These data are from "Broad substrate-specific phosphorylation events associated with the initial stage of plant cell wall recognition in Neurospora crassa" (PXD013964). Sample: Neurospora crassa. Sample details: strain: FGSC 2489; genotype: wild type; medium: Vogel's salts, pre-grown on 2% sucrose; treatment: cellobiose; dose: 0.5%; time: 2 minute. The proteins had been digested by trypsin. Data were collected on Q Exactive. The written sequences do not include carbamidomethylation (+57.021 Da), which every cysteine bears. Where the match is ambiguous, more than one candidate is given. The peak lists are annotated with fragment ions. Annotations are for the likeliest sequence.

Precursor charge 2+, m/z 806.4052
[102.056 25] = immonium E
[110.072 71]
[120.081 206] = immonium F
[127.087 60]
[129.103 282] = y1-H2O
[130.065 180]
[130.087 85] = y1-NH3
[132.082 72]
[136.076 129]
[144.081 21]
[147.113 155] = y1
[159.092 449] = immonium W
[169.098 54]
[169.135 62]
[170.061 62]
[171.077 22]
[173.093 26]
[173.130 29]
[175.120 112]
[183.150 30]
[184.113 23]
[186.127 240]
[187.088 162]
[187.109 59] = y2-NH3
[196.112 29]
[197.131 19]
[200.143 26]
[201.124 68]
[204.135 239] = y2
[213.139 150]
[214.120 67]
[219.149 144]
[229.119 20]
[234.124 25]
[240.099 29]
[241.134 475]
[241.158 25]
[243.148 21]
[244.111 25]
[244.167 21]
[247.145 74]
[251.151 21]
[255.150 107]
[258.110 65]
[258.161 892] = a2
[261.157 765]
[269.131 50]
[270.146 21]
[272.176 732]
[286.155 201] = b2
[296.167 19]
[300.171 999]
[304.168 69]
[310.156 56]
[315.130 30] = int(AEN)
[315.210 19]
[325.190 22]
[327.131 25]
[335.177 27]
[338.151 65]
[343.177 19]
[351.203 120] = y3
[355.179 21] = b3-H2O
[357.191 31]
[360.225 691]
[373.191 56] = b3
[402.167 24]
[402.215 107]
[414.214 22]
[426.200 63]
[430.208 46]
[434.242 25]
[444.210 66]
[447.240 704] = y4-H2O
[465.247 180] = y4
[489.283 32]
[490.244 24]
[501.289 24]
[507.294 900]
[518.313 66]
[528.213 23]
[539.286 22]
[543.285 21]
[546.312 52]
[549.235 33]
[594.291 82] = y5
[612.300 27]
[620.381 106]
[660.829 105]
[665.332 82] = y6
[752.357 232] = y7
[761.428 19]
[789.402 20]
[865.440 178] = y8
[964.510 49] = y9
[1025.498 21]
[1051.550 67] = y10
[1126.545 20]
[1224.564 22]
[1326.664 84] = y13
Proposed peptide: WVSSTSVISAENFGK (prob. 0.99)
Mods: none
Elemental formula: C72H110N18O24
Calculated mass: 1610.7940 Da
Precursor error: +1.1 ppm
Intensity explained: 35%
Bonds covered: 12 of 14
Taxon: Neurospora crassa
Neutral mass: 1610.796 Da